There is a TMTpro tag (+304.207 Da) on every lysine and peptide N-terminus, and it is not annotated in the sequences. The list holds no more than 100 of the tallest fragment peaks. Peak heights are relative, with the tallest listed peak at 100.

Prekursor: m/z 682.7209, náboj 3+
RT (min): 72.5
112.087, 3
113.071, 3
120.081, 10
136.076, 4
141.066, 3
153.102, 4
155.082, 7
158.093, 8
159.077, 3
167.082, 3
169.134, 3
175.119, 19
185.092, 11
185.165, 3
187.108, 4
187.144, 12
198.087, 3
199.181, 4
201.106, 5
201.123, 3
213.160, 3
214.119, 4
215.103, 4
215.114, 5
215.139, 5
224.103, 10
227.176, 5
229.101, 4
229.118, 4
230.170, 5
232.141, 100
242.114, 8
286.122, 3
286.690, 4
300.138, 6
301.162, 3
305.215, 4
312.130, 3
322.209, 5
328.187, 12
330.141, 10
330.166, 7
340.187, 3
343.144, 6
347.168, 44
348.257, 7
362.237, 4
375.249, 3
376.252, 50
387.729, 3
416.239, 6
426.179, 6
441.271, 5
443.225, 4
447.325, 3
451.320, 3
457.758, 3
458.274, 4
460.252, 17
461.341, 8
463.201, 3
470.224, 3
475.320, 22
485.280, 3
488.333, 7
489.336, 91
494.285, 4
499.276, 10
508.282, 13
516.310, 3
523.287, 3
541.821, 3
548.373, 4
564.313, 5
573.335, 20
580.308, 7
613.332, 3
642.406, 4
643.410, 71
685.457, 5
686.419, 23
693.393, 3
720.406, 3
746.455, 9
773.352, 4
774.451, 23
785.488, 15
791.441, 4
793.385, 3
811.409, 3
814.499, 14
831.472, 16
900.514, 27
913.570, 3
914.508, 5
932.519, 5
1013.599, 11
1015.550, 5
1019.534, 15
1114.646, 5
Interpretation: ALPGMGTTIDVILIN(+0.98)GR
Confidence: very high, 99%
Formula: C84[13C]7H157N21[15N]2O27S; Calculated mass: 2045.1516 Da; Precursor mass error: -5.2 ppm; Explained intensity: 71%; Cleavages seen: 15 of 16; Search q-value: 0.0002; Measured neutral mass: 2045.141 Da
Peak annotations: 112.09 imm. R-NH3, 141.07 internal GT-H2O, 155.08 internal PG, 158.09 y1-NH3, 159.08 internal GT, 175.12 y1, 185.17 internal VI-CO, 187.11 internal DV-CO, 187.14 internal TI-CO, 199.18 internal IL-CO, 201.12 internal ID-CO, 213.16 internal VI, 215.10 internal DV, 215.11 y2-NH3, 215.14 internal TI, 227.18 internal IL, 229.12 internal ID, 232.14 y2, 286.12 internal PGM, 305.22 whole tag, 328.19 internal IDV, 330.14 y3-NH3, 330.17 internal TID, 343.14 internal PGMG, 347.17 y3, 348.26 a1, 376.25 b1, 441.27 internal IDVI, 443.23 y4-NH3, 460.25 y4, 461.34 a2, 489.34 b2, 573.34 y5, 643.41 b4, 686.42 y6, 746.46 a5, 774.45 b5, 785.49 y7, 831.47 b6, 900.51 y8, 914.51 b7-H2O, 932.52 b7, 1013.60 y9, 1015.55 b8-H2O, 1114.65 y10

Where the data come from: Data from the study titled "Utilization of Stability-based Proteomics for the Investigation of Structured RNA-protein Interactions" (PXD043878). Sample from Homo sapiens. Sample conditions: strain: LNCaP; material: nuclear lysate. Peptides were generated by digestion with trypsin. The peptide ions were fragmented by HCD; the mass spectrometer was Orbitrap Exploris 480.